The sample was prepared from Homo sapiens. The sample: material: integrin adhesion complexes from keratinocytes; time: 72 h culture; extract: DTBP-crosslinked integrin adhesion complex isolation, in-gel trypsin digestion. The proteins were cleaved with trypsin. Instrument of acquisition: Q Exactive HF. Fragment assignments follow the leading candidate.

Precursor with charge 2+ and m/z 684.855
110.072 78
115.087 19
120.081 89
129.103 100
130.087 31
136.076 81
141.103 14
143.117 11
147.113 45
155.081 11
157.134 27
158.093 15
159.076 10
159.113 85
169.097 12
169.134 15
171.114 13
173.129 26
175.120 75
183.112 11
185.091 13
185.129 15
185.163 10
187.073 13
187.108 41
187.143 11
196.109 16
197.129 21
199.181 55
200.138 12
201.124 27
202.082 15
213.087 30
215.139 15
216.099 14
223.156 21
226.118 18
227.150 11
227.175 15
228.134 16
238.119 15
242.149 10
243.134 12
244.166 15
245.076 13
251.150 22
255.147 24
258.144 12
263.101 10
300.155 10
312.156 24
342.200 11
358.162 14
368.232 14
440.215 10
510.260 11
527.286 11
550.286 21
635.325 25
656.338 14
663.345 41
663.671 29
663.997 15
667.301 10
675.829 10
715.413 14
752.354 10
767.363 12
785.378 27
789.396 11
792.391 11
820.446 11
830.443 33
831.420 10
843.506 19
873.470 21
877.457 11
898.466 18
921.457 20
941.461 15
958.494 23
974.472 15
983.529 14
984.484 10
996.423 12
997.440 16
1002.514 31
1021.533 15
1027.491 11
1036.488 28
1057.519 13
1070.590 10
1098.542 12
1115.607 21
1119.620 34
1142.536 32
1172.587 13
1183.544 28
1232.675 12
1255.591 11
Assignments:
- 110.072: immonium H
- 129.103: y1-H2O
- 130.087: y1-NH3
- 147.113: y1
- 199.181: a2
- 227.175: b2
- 342.200: b3
- 510.260: y4-NH3
- 527.286: y4
- 656.338: y5
- 767.363: y6-H2O
- 785.378: y6
- 898.466: y7
- 1027.491: y8
- 1142.536: y9
Shortlist:
- ILDEIEEH(ox)NIK | 0.70
- other | 0.30
Precursor neutral mass: 1367.695 Da